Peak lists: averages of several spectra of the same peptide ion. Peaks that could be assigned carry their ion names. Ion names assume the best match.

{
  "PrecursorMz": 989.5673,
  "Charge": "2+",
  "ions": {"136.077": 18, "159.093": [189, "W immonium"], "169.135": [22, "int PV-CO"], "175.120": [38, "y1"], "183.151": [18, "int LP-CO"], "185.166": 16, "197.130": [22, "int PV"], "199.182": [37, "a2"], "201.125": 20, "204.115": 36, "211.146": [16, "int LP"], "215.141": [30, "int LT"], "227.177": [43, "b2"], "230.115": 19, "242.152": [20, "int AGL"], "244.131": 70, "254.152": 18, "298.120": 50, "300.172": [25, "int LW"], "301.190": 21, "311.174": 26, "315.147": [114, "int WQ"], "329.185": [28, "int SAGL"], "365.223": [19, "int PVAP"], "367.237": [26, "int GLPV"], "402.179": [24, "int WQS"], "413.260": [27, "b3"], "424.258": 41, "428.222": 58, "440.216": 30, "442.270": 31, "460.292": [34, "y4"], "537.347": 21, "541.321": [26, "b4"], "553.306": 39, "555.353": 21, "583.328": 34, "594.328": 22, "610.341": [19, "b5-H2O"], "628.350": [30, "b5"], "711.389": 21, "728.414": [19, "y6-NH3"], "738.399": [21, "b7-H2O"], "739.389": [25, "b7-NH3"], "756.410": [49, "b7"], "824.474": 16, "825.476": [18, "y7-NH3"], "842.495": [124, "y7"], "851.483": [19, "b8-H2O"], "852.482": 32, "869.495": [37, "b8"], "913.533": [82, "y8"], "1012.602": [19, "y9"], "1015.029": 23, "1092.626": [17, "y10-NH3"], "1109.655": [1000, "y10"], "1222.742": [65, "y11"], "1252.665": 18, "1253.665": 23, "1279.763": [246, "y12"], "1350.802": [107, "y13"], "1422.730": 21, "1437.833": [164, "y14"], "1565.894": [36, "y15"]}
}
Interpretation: LLWQSAGLPVAPWVALTR - secure
PTMs: none
Calculated mass: 1977.1200 Da
Bonds covered: 12 of 17
Order taken from the database: P12-V14, A15-T17

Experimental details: Sample species: Escherichia coli. Fragmentation method: HCD.